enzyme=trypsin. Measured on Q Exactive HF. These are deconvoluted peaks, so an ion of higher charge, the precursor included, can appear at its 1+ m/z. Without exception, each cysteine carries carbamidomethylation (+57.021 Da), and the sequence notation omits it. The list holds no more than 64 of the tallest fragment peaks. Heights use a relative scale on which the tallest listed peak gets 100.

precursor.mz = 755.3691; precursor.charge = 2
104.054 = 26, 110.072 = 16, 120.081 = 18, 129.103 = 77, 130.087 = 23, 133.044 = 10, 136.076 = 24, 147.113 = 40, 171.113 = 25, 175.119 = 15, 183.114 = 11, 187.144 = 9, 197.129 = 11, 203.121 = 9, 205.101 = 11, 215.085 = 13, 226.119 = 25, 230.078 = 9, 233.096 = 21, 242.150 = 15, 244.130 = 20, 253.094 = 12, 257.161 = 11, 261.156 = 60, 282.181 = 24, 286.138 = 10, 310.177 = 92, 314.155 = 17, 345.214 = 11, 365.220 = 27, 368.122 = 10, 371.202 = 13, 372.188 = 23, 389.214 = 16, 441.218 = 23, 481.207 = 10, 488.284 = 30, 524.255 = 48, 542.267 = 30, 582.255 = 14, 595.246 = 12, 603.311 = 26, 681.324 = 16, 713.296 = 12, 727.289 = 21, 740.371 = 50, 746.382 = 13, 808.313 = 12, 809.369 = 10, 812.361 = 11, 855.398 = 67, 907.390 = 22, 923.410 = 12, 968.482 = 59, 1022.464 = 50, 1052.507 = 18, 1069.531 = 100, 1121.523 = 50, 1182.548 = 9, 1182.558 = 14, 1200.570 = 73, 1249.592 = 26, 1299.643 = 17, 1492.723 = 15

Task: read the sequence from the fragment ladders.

A precursor at m/z 755.3691 with charge 2+ means a neutral mass of 1508.724 Da.

The y ladder begins at 19.018 (water plus a proton) and is read from the C-terminus:
y1 147.113: +128.095 = K
y2 261.156: +114.043 = N
y3 389.214: +128.058 = Q
y4 488.284: +99.070 = V
y5 603.311: +115.027 = D
y6 740.371: +137.060 = H
y7 855.398: +115.027 = D
y8 968.482: +113.084 = L/I
y9 1069.531: +101.049 = T
y10 1200.570: +131.039 = M
y11 1299.643: +99.073 = V
Last y ion to MH+: 210.09 = residues left unassigned

b ions in order from the N-terminus, measured from a proton (1.007):
b? 310.177: +309.170 = residues left unassigned
b? 441.218: +131.041 = M
b? 542.267: +101.049 = T
b? 1022.464: +480.197 = residues left unassigned
b? 1121.523: +99.059 = V
b? 1249.592: +128.069 = Q
Beyond the last b ion, up to the whole peptide (MH+, less water): 242.13 = a gap consistent with E + L/I, or K + N

That gives [gap 210.09]VMTLDHDVQNK; these steps do not settle the rest. Any L could be I.

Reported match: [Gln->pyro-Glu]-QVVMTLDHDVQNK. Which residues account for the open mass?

- [Gln->pyro-Glu]-QV: calculated 210.100, observed 210.09
Its calculated mass is 1508.729 Da, and the precursor gives 1508.724.

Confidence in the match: near certain
Assigned peaks:
1069.531 → y9
310.177 → b3
129.103 → y1-H2O
1200.570 → y10
855.398 → y7
261.156 → y2
968.482 → y8
1022.464 → b9
740.371 → y6
1121.523 → b10
524.255 → b5-H2O
147.113 → y1
542.267 → b5
488.284 → y4
104.054 → Imm-M
603.311 → y5
1249.592 → b11
282.181 → a3
441.218 → b4
372.188 → y3-NH3
130.087 → y1-NH3
233.096 → int(MT)
244.130 → y2-NH3
1052.507 → y9-NH3
1299.643 → y11
389.214 → y3
110.072 → Imm-H
1182.558 → y10-H2O
371.202 → y3-H2O
215.085 → int(MT-H2O)
253.094 → int(DH)
183.114 → a2
205.101 → int(MT-CO)
481.207 → int(LDHD)
368.122 → int(DHD)